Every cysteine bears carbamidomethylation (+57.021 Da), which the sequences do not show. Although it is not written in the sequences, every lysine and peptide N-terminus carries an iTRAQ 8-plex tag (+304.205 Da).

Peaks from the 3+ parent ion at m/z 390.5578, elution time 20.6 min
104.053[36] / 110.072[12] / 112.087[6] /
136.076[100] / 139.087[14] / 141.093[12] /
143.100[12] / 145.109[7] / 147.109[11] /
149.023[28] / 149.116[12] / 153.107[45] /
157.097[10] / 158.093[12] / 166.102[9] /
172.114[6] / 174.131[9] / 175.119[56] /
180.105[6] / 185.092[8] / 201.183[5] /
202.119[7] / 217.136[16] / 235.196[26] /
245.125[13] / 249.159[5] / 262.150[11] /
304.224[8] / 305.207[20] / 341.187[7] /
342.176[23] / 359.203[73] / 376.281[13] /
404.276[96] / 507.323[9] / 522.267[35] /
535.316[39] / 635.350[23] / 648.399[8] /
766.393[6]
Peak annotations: y1 at 175.119 | y2 at 262.150 | y3 at 359.203 | y3 2+ at 180.105 | y4 at 522.267 | y5 at 635.350 | y6 at 766.393 | b1 at 404.276 | b2 at 535.316 | b3 at 648.399 | y1-NH3 at 158.093 | y2-NH3 at 245.125 | y3-NH3 at 342.176 | a2 at 507.323 | int(PS-CO) at 157.097 | int(PS) at 185.092 | imm(M) at 104.053 | imm(R-NH3) at 112.087 | imm(Y) at 136.076
Best candidate: VMLYPSR
Probability correct: 0.99
PTMs: only the fixed ones
Calculated mass: 1168.6581 Da
Matched intensity: 67%
Bonds covered: 6 of 6
Residues the ladder does not order: none

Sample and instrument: Digest: trypsin. The data come from Q Exactive.